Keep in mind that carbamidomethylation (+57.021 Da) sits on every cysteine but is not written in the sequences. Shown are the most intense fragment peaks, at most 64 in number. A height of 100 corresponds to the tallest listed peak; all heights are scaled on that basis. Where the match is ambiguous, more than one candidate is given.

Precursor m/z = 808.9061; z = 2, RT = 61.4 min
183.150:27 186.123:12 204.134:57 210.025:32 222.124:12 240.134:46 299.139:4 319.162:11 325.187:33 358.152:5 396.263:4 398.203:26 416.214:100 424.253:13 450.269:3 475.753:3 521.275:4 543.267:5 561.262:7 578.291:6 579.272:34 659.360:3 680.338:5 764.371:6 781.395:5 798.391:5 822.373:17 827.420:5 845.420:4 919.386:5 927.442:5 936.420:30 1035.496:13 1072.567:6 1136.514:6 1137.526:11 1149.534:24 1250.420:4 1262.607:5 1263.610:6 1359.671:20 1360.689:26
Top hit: EKPLNVNGWYPN(deam)GK [99%]
Precursor mass error: -1.1 ppm
Protein: Complement factor H-like (LOC106598656, A0ABM3EHC4)
Order taken from the database: E1-K2, G8-W9, G13-K14
Peak assignments: 204.134 = y2 | 319.162 = y3 | 416.214 = y4 | 579.272 = y5 | 822.373 = y7 | 936.420 = y8 | 1035.496 = y9 | 1149.534 = y10 | 1262.607 = y11 | 1359.671 = y12 | 680.338 = y12++ | 186.123 = y2-H2O | 398.203 = y4-H2O | 919.386 = y8-NH3 | 240.134 = b2-H2O | 450.269 = b4-H2O | 325.187 = internal-PLN | 358.152 = internal-NGW | 424.253 = internal-PLNV | 1263.610 = y11 isotope

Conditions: Taxon: Salmo salar. Recorded for this sample: material: blood plasma. enzyme=trypsin. Measured on Q Exactive.